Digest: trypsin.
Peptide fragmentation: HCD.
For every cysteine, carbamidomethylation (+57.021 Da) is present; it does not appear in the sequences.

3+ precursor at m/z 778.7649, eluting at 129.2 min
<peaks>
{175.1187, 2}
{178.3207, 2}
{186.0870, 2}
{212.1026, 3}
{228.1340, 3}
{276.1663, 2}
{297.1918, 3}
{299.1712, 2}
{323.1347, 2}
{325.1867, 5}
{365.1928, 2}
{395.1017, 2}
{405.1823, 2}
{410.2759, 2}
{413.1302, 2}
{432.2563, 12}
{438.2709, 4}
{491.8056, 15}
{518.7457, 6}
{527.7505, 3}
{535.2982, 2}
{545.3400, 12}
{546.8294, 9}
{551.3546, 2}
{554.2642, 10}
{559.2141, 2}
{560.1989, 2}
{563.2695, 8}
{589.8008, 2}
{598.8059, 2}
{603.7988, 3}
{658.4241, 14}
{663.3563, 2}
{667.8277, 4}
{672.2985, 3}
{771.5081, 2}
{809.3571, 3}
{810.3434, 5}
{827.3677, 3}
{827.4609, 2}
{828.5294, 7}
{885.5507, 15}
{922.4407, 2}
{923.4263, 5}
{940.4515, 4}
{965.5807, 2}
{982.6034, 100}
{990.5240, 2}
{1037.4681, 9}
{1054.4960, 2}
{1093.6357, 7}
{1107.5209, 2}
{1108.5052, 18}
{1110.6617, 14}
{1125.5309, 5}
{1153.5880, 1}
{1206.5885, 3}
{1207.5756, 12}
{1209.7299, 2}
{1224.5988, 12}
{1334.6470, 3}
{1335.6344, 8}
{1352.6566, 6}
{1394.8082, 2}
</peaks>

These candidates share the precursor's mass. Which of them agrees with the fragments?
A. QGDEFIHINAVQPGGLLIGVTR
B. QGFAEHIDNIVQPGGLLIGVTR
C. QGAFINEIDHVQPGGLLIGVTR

Candidate A, QGDEFIHINAVQPGGLLIGVTR. Matched b and y ions per candidate: 22 for A, 17 for B and 17 for C.

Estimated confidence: 90%
Explained peaks: 175.1187 y_1; 186.0870 b_2; 212.1026 int(PGG); 228.1340 int(IN); 276.1663 y_2; 299.1712 int(INA); 325.1867 int(VQP); 365.1928 int(HIN); 405.1823 b_7-H2O++; 413.1302 b_4-NH3; 432.2563 y_4; 438.2709 int(PGGLL); 491.8056 y_10++; 518.7457 b_9-H2O++; 527.7505 b_9++; 545.3400 y_5; 546.8294 y_11-H2O++; 551.3546 int(PGGLLI); 554.2642 b_10-H2O++; 559.2141 b_5-H2O; 560.1989 b_5-NH3; 563.2695 b_10++; 603.7988 b_11-H2O++; 658.4241 y_6; 667.8277 b_12-H2O++; 672.2985 b_6-H2O; 771.5081 y_7; 809.3571 b_7-H2O; 810.3434 b_7-NH3; 827.3677 b_7; 828.5294 y_8; 885.5507 y_9; 922.4407 b_8-H2O; 923.4263 b_8-NH3; 940.4515 b_8; 965.5807 y_10-NH3; 982.6034 y_10; 1037.4681 b_9-NH3; 1054.4960 b_9; 1093.6357 y_11-NH3; 1107.5209 b_10-H2O; 1108.5052 b_10-NH3; 1110.6617 y_11; 1125.5309 b_10; 1206.5885 b_11-H2O; 1207.5756 b_11-NH3; 1209.7299 y_12; 1224.5988 b_11; 1334.6470 b_12-H2O; 1335.6344 b_12-NH3; 1352.6566 b_12; 1394.8082 y_14